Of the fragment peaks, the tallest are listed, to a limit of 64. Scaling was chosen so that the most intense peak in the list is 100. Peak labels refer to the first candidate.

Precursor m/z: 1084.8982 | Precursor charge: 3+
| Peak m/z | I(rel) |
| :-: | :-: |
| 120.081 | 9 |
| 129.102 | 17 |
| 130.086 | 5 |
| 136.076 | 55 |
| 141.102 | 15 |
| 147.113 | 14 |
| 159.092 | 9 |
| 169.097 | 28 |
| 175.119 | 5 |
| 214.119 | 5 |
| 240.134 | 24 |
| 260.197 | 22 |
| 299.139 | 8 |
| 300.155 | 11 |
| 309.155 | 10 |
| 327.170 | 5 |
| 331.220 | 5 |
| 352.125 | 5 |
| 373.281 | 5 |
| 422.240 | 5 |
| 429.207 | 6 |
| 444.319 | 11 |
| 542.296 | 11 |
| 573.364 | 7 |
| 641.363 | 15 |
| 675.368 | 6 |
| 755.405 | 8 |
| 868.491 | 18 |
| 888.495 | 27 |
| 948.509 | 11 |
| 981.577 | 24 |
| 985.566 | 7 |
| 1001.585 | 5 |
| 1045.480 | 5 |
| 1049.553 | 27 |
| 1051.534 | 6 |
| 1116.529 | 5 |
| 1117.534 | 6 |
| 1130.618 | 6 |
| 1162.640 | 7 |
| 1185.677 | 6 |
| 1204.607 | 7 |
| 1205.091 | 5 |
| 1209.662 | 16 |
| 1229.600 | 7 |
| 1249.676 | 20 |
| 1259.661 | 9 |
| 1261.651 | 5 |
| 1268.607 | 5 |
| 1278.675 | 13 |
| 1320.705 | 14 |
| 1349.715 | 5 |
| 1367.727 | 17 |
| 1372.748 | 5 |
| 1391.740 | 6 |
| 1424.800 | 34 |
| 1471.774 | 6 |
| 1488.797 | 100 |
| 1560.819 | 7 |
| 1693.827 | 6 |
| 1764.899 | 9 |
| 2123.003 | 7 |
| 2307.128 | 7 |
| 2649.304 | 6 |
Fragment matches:
m/z 147.113: y1
m/z 260.197: y2
m/z 373.281: y3
m/z 444.319: y4
m/z 573.364: y5
m/z 948.509: y8
m/z 1049.553: y9
m/z 1162.640: y10
m/z 1249.676: y11
m/z 1320.705: y12
m/z 1391.740: y13
m/z 1488.797: y14
m/z 429.207: b5
m/z 542.296: b6
m/z 641.363: b7
m/z 755.405: b8
m/z 868.491: b9
m/z 981.577: b10
m/z 1209.662: b13
m/z 1367.727: b15
m/z 1764.899: b18
m/z 129.102: y1-H2O
m/z 130.086: y1-NH3
m/z 1185.677: y11-CH4SO
m/z 1424.800: y14-CH4SO
m/z 1471.774: y14-NH3
m/z 169.097: b2-NH3
m/z 1278.675: b14-H2O
m/z 1349.715: b15-H2O
m/z 675.368: b15-H2O²⁺
m/z 214.119: internal VN
m/z 240.134: internal APA
m/z 300.155: internal GEI
m/z 136.076: imm Y
Suggested sequence: KGGGEIVNLLGNGSAYYAPAASLTEM[Oxidation]VEAILK
ID confidence: 99%
PTMs: oxidation on M26
Monoisotopic mass: 3251.6748 Da
Intensity explained: 73%
Backbone bonds with an ion: 20 of 31
From protein: Malate dehydrogenase (mdh, P49814)

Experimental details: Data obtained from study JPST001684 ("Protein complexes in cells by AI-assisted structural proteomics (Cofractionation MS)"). The biological source of the sample is Bacillus subtilis subsp. subtilis str. 168. Experimental condition: strain: 168. Cleavage enzyme: trypsin. What were the spectra measured on? Q Exactive.